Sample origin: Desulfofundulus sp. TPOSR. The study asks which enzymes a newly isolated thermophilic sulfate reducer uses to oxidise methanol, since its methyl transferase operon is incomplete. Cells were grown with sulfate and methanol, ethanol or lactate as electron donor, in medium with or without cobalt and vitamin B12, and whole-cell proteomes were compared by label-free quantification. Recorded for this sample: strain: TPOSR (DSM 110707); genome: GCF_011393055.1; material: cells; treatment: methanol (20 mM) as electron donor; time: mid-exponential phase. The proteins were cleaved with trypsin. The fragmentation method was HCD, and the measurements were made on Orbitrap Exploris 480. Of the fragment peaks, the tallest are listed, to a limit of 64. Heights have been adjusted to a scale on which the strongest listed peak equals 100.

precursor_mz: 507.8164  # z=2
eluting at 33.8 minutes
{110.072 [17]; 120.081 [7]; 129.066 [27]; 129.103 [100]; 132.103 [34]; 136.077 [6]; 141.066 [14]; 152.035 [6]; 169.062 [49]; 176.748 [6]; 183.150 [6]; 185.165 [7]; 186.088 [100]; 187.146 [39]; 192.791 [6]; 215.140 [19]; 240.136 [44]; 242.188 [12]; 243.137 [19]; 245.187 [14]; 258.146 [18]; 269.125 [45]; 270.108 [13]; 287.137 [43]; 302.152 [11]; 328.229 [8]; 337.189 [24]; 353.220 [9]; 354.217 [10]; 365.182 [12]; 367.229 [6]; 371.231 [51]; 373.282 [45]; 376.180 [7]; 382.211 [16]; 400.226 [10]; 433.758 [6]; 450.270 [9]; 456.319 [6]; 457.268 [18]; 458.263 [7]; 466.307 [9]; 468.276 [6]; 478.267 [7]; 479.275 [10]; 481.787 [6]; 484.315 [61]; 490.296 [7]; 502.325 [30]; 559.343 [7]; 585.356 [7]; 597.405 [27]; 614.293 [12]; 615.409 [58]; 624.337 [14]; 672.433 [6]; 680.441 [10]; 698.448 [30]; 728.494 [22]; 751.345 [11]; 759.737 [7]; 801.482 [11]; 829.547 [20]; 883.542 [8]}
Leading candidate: GQTIIEKIL
Estimated probability: 99%
PTMs: none | Molecular formula: C46H83N11O14 | Precursor mass error: +6.1 ppm | Explained intensity: 65% | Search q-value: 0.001 | Protein: 3-isopropylmalate dehydratase large subunit (leuC, A0A1M6ISZ5) | Order not shown by the fragments: G1-Q2
Annotation: 186.088 -> b2, 484.315 -> y4-H2O, 615.409 -> y5, 371.231 -> IEK internal, 169.062 -> b2-NH3, 269.125 -> b3-H2O, 373.282 -> y3, 240.136 -> EK-H2O internal, 287.137 -> b3, 187.146 -> TI-CO internal, 132.103 -> y1, 502.325 -> y4, 597.405 -> y5-H2O, 728.494 -> y6, 829.547 -> y7, 215.140 -> TI internal, 243.137 -> IE internal, 457.268 -> TIIE internal, 258.146 -> EK internal, 382.211 -> b4-H2O, 245.187 -> y2, 624.337 -> b6-H2O, 270.108 -> b3-NH3, 242.188 -> KI internal, 400.226 -> b4, 353.220 -> IEK-H2O internal, 883.542 -> b8, 433.758 -> b8-NH3^2